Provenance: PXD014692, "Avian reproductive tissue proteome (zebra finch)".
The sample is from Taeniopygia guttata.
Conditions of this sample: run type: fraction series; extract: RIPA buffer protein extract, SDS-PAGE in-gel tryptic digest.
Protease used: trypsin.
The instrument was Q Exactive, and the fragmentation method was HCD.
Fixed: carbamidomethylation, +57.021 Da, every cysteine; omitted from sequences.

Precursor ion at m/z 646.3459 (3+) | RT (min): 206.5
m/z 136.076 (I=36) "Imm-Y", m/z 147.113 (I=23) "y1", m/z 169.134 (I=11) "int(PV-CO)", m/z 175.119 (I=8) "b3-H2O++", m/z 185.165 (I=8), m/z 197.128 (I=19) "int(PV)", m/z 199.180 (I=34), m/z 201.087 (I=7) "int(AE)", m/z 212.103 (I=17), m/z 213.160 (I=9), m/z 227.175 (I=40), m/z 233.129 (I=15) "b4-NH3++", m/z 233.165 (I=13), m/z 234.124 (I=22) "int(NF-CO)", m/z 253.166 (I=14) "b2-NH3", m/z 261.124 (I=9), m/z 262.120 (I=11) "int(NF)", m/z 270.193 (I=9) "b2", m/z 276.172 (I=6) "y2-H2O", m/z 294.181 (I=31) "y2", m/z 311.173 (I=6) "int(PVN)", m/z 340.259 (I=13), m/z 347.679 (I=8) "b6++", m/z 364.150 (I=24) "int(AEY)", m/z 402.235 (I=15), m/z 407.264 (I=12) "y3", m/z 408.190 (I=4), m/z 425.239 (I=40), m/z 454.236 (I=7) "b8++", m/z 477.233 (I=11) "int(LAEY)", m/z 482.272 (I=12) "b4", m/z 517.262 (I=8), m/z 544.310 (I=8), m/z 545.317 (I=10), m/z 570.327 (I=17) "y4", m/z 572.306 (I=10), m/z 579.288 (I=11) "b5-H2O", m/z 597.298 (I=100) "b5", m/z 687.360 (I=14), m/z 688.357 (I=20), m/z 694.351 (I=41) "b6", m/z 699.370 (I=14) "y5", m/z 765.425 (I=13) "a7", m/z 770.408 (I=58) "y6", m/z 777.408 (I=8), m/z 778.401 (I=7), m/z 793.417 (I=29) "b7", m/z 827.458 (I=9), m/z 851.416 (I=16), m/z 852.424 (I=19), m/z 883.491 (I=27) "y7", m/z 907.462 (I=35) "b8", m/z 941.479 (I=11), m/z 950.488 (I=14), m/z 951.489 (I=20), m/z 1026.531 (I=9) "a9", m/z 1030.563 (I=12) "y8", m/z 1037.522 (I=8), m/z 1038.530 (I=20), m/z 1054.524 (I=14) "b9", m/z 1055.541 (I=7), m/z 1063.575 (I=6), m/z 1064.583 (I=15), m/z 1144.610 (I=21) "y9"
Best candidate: IRPDDPVNFLAEYLFK
ID confidence: 0.99
Other candidates: none in contention
Molecular formula: C92H137N21O25; Calculated monoisotopic mass: 1936.0094 Da; Matched intensity: 62%; Order not shown by the fragments: I1-R2, P3-D4